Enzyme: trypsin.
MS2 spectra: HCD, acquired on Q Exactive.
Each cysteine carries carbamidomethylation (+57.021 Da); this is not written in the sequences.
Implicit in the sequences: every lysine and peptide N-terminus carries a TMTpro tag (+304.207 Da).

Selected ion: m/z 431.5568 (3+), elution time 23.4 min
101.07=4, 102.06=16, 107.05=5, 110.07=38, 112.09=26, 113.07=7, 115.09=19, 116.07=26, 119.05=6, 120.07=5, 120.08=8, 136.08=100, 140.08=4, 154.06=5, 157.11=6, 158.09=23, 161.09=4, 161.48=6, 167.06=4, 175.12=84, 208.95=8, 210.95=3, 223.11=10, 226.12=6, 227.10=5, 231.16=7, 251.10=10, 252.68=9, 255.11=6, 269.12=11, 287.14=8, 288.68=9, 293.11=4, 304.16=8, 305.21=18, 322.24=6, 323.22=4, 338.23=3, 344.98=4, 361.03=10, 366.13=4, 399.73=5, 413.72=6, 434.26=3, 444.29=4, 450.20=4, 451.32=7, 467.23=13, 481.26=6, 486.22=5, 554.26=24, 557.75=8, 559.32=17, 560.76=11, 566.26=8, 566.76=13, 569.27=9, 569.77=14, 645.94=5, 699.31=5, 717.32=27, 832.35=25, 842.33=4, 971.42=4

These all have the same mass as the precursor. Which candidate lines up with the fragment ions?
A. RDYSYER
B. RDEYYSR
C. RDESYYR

Selected: A, RDYSYER. b and y ions matched to peaks: 9 for A, 5 for B and 5 for C.

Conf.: 0.99
Marked peaks:
ion	m/z
imm. E	102.06
imm. R-NH3	112.09
imm. Y	136.08
y1-H2O	157.11
y1-NH3	158.09
y1	175.12
internal-YS-CO	223.11
b1^2	231.16
internal-YS	251.10
y2-NH3	287.14
b2^2	288.68
internal-YE	293.11
y2	304.16
whole tag	305.21
internal-DYS	366.13
b4^2	413.72
y3-NH3	450.20
y3	467.23
y4	554.26
b2-NH3	559.32
y5-H2O	699.31
y5	717.32
y6	832.35